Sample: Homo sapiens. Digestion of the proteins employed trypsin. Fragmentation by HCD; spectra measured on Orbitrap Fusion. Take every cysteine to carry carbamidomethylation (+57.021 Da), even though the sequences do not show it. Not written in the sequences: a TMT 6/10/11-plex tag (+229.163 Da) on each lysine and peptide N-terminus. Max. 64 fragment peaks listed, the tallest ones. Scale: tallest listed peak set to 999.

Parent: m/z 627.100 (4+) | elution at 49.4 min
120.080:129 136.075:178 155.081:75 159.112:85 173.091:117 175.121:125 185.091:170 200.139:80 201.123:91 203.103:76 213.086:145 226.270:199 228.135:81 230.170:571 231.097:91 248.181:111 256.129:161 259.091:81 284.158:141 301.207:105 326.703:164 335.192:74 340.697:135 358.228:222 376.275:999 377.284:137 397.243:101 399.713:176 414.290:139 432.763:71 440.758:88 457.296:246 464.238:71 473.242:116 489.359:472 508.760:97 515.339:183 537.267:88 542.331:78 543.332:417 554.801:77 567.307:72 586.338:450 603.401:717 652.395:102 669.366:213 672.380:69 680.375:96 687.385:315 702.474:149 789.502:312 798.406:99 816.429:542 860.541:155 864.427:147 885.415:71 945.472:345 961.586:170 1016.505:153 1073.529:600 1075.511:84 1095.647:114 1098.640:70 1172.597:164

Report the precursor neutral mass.
2504.371 Da; that is (m/z − 1.00728) times 4.

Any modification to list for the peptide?
None to report.

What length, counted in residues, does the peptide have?
It contains 20 residues.

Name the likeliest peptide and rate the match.
1. QVETEEAGVVTTATASVNLK, almost certain

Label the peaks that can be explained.
155.081: TA-H2O internal; 173.091: TA internal; 185.091: TT-H2O internal; 200.139: NL-CO internal; 201.123: VT internal; 203.103: TT internal; 213.086: ET-H2O internal; 228.135: NL internal; 230.170: tag ion; 231.097: ET internal; 259.091: EE internal; 358.228: b1; 376.275: y1; 457.296: b2; 489.359: y2; 586.338: b3; 603.401: y3; 687.385: b4; 702.474: y4; 789.502: y5; 816.429: b5; 860.541: y6; 945.472: b6; 961.586: y7; 1016.505: b7; 1073.529: b8; 1172.597: b9

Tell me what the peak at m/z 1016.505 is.
m/z 1016.505 is due to b7, that is, the first 7 residues (QVETEEA), charge 1+.

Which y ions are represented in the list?
y1, y2, y3, y4, y5, y6 and y7.